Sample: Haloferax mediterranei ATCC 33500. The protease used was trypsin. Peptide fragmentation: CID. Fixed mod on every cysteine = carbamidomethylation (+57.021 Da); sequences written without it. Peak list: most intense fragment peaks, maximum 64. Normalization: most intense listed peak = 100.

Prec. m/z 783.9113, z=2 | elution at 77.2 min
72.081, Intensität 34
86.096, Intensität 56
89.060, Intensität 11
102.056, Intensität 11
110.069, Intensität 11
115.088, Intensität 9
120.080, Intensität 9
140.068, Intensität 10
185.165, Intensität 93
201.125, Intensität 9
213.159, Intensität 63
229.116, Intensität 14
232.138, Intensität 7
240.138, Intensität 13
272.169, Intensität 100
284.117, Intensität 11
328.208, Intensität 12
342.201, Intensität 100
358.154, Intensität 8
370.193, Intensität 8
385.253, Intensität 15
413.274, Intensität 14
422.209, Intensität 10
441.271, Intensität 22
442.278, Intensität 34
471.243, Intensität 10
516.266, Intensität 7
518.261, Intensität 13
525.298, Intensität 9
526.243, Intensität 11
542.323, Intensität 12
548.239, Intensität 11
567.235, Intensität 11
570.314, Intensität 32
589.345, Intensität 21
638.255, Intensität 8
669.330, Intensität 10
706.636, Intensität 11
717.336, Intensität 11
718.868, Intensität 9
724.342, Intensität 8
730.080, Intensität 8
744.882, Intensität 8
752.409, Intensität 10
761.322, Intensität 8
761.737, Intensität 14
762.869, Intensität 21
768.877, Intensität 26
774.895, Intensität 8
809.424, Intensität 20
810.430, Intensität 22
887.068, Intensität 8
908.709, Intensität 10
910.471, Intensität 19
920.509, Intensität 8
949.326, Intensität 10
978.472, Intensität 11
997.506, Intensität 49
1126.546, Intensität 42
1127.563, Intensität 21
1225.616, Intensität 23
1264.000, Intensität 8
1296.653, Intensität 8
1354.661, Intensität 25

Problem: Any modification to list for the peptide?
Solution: No, none.

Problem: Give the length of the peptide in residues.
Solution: It has 14 residues.

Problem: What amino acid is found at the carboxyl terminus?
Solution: Arginine [R].

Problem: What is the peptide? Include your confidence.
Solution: VIEVESTGYFGLPR
How sure: firm, 99%

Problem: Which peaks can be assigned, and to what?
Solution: 72.081 = immonium V, 86.096 = immonium L/I, 120.080 = immonium F, 185.165 = a2, 201.125 = internal EV-CO, 213.159 = b2, 229.116 = internal EV, 272.169 = y2, 342.201 = b3, 385.253 = y3, 413.274 = a4, 441.271 = b4, 442.278 = y4, 471.243 = internal IEVE, 570.314 = b5, 589.345 = y5, 669.330 = y12-NH3 2+, 752.409 = y6, 774.895 = parent-H2O 2+, 809.424 = y7, 910.471 = y8, 978.472 = b9, 997.506 = y9, 1126.546 = y10, 1225.616 = y11, 1354.661 = y12

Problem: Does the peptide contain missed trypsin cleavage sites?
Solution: There are none.